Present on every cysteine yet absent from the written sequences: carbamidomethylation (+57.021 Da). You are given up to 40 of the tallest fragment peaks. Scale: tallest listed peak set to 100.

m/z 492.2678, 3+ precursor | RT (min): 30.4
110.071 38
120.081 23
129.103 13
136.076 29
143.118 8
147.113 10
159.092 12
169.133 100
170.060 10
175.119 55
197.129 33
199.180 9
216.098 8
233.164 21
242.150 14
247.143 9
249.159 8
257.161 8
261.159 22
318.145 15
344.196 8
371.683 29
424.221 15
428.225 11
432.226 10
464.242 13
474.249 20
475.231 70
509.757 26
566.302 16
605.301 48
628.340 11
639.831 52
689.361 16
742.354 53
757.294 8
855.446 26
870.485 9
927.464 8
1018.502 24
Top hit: PVFIYLHGNTGTR, near certain
Modifications: none; Chemical formula: C68H103N19O18; Error: +5.9 ppm; Intensity explained: 73%; Taxon: Scophthalmus maximus; Measured neutral mass: 1473.782 Da
Peak identities: {"imm H": 110.071, "imm F": 120.081, "imm Y": 136.076, "a2": 169.133, "y1": 175.119, "b2": 197.129, "int. NT": 216.098, "int. FI-CO": 233.164, "int. VF": 247.143, "int. FI": 261.159, "b3": 344.196, "y7 2+": 371.683, "int. FIY": 424.221, "y8 2+": 428.225, "y9 2+": 509.757, "y10 2+": 566.302, "y6": 605.301, "y11 2+": 639.831, "y12 2+": 689.361, "y7": 742.354, "y8": 855.446, "b7": 870.485, "y9": 1018.502}

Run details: Sample origin: Scophthalmus maximus. Protein digestion was performed with trypsin. MS/MS on Q Exactive HF, fragmentation by HCD.